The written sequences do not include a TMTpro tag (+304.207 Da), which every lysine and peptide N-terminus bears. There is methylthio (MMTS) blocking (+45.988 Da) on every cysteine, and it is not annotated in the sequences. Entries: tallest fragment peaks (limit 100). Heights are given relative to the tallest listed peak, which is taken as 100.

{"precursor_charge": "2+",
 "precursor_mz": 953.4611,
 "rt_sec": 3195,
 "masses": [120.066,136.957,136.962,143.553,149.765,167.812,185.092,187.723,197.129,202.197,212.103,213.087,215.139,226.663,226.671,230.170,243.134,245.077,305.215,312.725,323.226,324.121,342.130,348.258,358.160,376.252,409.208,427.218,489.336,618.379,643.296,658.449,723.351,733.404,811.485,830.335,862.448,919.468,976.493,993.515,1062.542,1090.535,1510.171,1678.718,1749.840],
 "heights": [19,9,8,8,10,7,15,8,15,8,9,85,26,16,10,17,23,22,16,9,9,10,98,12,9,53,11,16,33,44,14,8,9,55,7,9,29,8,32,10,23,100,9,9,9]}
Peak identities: 120.066 -> y1 +T | 376.252 -> b1 +A | 489.336 -> b2 +I | 618.379 -> b3 +E | 733.404 -> b4 +D | 862.448 -> b5 +E | 919.468 -> b6 +G | 976.493 -> b7 +G | 1090.535 -> b8 +N | 215.139 -> y2-H2O | 348.258 -> a1 | 1062.542 -> a8 | 185.092 -> PD-CO internal | 212.103 -> NP internal | 213.087 -> PD internal | 243.134 -> IE internal | 245.077 -> ED internal | 324.121 -> PDE-H2O internal | 342.130 -> PDE internal | 358.160 -> IED internal | 305.215 -> whole tag
Shortlist:
#1 AIEDEGGNPDEIEIT (confidence 99%)
Precursor error: -5.2 ppm; Matched intensity: 75%; Bonds covered: 9 of 14; Source protein: Scaffold attachment factor B1 (SAFB, Q15424); Observed mass: 1904.908 Da; Specificity: one end was not made by the enzyme; Residues the ladder does not order: P9-I14

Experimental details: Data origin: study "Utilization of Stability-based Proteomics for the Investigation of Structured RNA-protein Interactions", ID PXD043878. Origin (species): Homo sapiens. Sample conditions: strain: LNCaP; material: nuclear lysate. The sample was digested using trypsin. Fragment spectra were generated by HCD and measured on Orbitrap Exploris 480.